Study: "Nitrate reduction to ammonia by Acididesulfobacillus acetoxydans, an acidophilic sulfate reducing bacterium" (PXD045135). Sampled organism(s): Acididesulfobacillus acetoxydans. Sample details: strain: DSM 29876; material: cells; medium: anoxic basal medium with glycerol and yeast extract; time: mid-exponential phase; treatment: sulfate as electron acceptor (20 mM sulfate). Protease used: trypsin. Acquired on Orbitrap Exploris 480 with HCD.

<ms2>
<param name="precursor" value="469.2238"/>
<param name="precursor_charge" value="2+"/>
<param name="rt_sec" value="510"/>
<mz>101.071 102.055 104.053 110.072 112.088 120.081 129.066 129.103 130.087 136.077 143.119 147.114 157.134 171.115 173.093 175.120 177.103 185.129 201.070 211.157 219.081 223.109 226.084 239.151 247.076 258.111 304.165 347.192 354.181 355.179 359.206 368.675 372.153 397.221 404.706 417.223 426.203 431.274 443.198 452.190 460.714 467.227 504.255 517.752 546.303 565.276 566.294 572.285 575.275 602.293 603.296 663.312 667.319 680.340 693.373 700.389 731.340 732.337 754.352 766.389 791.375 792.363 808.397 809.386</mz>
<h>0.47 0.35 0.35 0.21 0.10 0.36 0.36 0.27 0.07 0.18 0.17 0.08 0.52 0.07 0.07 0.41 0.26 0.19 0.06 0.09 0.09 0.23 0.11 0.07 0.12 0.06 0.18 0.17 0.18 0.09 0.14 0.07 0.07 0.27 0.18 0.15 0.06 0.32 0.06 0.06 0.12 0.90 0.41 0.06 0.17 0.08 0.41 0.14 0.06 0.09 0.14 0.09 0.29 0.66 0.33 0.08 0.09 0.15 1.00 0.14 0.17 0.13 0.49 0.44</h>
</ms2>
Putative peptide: GAENVYER
Assignment confidence: 99%
Mods: none
Intensity explained: 37%
Cleavages seen: 6 of 7
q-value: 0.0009
From protein: Adenylyl-sulfate reductase (DEACI_0465, A0A8S0XAH9)
Neutral mass: 936.433 Da
Specificity: one end was not made by the enzyme
Marked peaks: 101.07 is a2, 102.06 is imm E, 112.09 is imm R-17, 129.07 is b2, 136.08 is imm Y, 175.12 is y1, 258.11 is b3, 304.17 is y2, 372.15 is b4, 460.71 is p-17^2, 467.23 is y3, 566.29 is y4, 663.31 is y5-17, 680.34 is y5, 791.38 is y6-18, 792.36 is y6-17, 809.39 is y6